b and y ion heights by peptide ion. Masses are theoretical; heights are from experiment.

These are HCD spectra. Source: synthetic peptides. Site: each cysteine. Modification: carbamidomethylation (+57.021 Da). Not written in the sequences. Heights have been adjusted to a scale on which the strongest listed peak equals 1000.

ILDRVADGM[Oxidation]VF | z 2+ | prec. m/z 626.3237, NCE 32
1) (166.086 220) (y(1))
2) (227.175 50) (b(2))
3) (265.155 170) (y(2))
4) (392.222 10) (b(7)^2)
5) (420.732 130) (b(8)^2)
6) (494.250 80) (b(9)^2)
7) (498.303 110) (b(4))
8) (597.372 50) (b(5))
9) (668.409 110) (b(6))
10) (783.436 300) (b(7))
11) (840.457 640) (b(8))
12) (910.445 10) (y(8))
13) (987.493 1000) (b(9))
14) (1025.472 70) (y(9))
15) (1086.561 120) (b(10))
16) (1138.556 40) (y(10))

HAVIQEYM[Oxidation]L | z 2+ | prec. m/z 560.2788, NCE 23
1) (132.102 190) (y(1))
2) (209.103 70) (b(2))
3) (279.137 610) (y(2))
4) (308.172 80) (b(3))
5) (339.682 120) (b(6)^2)
6) (421.214 500) (b(7)^2)
7) (442.201 220) (y(3))
8) (494.731 880) (b(8)^2)
9) (549.314 290) (b(5))
10) (678.357 840) (b(6))
11) (699.302 40) (y(5))
12) (841.420 1000) (b(7))
13) (988.456 370) (b(8))

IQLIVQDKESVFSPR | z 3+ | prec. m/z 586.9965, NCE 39
1) (175.119 190) (y(1))
2) (242.150 1000) (b(2))
3) (272.172 220) (y(2))
4) (355.234 280) (b(3))
5) (359.204 250) (y(3))
6) (468.318 20) (b(4))
7) (475.259 70) (y(8)^2)
8) (506.272 380) (y(4))
9) (532.772 40) (y(9)^2)
10) (596.801 70) (y(10)^2)
11) (605.341 140) (y(5))
12) (646.336 200) (y(11)^2)
13) (692.373 430) (y(6))
14) (702.878 50) (y(12)^2)
15) (759.420 50) (y(13)^2)
16) (821.415 350) (y(7))
17) (949.510 250) (y(8))
18) (1064.537 310) (y(9))
19) (1192.596 230) (y(10))
20) (1291.664 160) (y(11))
21) (1404.748 20) (y(12))